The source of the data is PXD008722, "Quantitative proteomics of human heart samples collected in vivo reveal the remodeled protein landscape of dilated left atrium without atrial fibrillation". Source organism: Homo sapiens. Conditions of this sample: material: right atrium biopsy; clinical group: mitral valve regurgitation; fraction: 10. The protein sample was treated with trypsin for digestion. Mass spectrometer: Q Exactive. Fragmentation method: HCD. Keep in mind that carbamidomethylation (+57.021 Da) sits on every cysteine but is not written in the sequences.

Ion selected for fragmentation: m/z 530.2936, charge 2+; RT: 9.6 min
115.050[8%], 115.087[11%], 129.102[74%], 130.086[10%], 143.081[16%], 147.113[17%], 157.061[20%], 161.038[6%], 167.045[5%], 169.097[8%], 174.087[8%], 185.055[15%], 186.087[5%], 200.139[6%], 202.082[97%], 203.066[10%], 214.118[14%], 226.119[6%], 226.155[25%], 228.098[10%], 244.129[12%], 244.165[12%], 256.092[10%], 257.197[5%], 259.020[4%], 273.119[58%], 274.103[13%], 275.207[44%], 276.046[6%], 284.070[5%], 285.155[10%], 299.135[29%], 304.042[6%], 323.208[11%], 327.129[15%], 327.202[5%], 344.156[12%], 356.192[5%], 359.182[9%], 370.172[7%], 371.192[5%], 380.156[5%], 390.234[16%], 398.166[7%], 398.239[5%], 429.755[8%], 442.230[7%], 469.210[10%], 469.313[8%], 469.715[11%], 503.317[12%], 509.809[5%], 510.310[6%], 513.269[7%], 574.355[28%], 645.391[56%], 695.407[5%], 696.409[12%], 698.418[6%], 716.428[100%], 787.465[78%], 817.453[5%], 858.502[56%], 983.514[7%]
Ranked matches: {"SNAAAAALDKK": "99%"}
Chemical formula: C44H78N14O16
Theoretical neutral mass: 1058.5720 Da
Precursor error: +0.6 ppm
Intensity explained: 73%
Cleavages seen: 9 of 10
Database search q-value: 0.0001
Precursor neutral mass: 1058.573 Da
Order taken from the database: S1-N2
Assignments:
147.113	y1
275.207	y2
390.234	y3
503.317	y4
574.355	y5
645.391	y6
716.428	y7
787.465	y8
858.502	y9
429.755	y9²⁺
202.082	b2
273.119	b3
344.156	b4
129.102	y1-H2O
130.086	y1-NH3
257.197	y2-H2O
698.418	y7-H2O
185.055	b2-NH3
256.092	b3-NH3
327.129	b4-NH3
398.166	b5-NH3
174.087	a2
115.087	int AA-CO
143.081	int AA
186.087	int NA
214.118	int AAA
244.129	int DK
285.155	int AAAA
327.202	int AAAL
371.192	int AALD